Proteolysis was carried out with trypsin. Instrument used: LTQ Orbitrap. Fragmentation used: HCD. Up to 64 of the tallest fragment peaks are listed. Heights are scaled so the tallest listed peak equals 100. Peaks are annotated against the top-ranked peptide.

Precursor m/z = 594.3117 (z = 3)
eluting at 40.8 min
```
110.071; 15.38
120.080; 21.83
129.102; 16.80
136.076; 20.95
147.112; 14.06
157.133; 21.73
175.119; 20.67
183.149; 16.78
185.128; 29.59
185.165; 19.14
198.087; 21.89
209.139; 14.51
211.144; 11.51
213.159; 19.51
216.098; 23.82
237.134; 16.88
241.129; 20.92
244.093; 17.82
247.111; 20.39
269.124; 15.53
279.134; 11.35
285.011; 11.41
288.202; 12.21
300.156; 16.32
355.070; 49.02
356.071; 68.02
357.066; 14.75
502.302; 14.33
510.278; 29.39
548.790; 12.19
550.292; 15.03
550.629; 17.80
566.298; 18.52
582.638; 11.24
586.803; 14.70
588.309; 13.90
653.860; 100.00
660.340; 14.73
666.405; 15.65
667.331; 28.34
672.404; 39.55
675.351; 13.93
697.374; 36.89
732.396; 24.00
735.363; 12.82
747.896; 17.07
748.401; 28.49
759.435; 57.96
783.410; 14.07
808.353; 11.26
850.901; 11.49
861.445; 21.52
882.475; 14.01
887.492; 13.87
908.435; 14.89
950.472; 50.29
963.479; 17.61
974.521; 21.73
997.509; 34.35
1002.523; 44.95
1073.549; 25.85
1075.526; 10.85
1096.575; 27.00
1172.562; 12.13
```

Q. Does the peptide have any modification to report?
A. The answer is no.

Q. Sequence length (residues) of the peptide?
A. The peptide is 17 residues long.

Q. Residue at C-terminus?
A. It is arginine (R).

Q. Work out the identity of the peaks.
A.
110.071 → immonium H
175.119 → y1
198.087 → b3-H2O
216.098 → b3
269.124 → b4-H2O
288.202 → y2
548.790 → y9^2
588.309 → precursor-H2O^3
653.860 → y11^2
666.405 → y5
697.374 → y12^2
747.896 → y13^2
748.401 → y13^2 M+1
783.410 → y14^2
882.475 → y7
997.509 → y8
1096.575 → y9

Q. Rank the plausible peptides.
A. GGTATSPIVDTDHQLLR
Conf.: firm, 99%

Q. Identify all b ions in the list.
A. b3.

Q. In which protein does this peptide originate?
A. Trinucleotide repeat-containing gene 6B protein (TNRC6B, Q9UPQ9), residues 1507 to 1523.

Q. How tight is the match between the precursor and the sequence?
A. The computed m/z is 594.3111; the error is therefore +1.0 ppm.

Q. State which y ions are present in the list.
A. y1, y2, y5, y7, y8, y9, y11, y12, y13 and y14.